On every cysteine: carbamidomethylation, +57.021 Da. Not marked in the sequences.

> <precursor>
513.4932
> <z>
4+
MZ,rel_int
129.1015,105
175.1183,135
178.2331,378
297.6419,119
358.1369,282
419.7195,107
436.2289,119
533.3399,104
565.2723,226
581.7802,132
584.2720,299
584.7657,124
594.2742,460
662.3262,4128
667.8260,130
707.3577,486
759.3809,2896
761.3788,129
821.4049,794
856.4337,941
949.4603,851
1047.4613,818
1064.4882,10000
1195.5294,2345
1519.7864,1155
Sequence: NRGEHINQDMPPPENFR (firm)
Mods: none | Formula: C86H131N29O28S | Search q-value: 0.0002 | Stretches of unproven order: N1-H5, N15-F16
Interpreted peaks:
y1 +R	175.1183
y3 +NF	436.2289
y4 +E	565.2723
y5 +P	662.3262
y6 +P	759.3809
y7 +P	856.4337
b5	594.2742
b5++	297.6419
b6 +I	707.3577
b7 +N	821.4049
b8 +Q	949.4603
b9 +D	1064.4882
b10 +M	1195.5294
y7-H2O++	419.7195
b9-NH3	1047.4613
internal NQD	358.1369

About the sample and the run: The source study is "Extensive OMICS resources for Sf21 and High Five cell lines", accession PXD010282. The study's record names Spodoptera frugiperda and Trichoplusia ni. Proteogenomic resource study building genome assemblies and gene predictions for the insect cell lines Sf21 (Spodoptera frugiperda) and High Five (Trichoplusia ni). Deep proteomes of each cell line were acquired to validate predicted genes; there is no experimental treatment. Sample details: strain: High Five; material: cells; extract: tryptic peptides, high pH reversed-phase prefractionated; method: MaxQuant Andromeda peak list, HCD FTMS. The peptides come from proteins digested with trypsin. Fragment m/z values are singly charged equivalents where a charge could be assigned, and as recorded otherwise.